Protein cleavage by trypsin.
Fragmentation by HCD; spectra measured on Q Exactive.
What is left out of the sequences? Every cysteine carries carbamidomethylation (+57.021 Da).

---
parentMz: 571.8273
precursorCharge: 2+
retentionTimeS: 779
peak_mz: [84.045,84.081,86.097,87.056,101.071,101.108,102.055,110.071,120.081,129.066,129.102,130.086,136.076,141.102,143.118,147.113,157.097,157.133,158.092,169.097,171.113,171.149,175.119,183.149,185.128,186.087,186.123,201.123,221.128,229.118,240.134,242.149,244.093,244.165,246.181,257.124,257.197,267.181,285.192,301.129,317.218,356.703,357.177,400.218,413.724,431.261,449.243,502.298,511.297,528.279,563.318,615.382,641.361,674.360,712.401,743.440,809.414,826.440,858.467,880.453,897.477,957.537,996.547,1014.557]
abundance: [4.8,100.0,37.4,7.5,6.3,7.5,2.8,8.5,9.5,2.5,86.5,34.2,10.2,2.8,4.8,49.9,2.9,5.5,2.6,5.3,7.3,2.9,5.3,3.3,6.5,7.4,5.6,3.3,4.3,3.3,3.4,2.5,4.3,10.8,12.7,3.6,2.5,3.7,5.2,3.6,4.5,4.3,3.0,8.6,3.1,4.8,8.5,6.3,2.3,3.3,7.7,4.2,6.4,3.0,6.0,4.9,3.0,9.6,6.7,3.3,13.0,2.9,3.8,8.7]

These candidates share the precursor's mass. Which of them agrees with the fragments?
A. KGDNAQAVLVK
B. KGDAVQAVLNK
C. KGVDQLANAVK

Answer: C (KGVDQLANAVK). Ion matches (b and y): 8 for A, 5 for B and 22 for C.

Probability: 90%
Marked peaks: 84.045: immonium Q-NH3, 84.081: immonium K-NH3, 86.097: immonium L/I, 87.056: immonium N, 101.071: immonium Q, 101.108: a1, 129.102: y1-H2O, 130.086: y1-NH3, 143.118: internal AV-CO, 147.113: y1, 157.097: internal GV, 157.133: internal LA-CO, 158.092: internal AN-CO, 169.097: b2-NH3, 171.113: internal AV, 185.128: internal LA, 186.087: internal AN, 186.123: b2, 242.149: internal QL, 244.093: internal DQ, 246.181: y2, 257.124: internal ANA, 257.197: a3, 267.181: b3-H2O, 285.192: b3, 317.218: y3, 356.703: b7++, 357.177: internal DQL, 400.218: b4, 413.724: b8++, 431.261: y4, 449.243: b9++, 502.298: y5, 528.279: b5, 563.318: p-NH3++, 615.382: y6, 641.361: b6, 712.401: b7, 743.440: y7, 809.414: b8-NH3, 826.440: b8, 858.467: y8, 880.453: b9-NH3, 897.477: b9, 957.537: y9, 996.547: b10, 1014.557: y10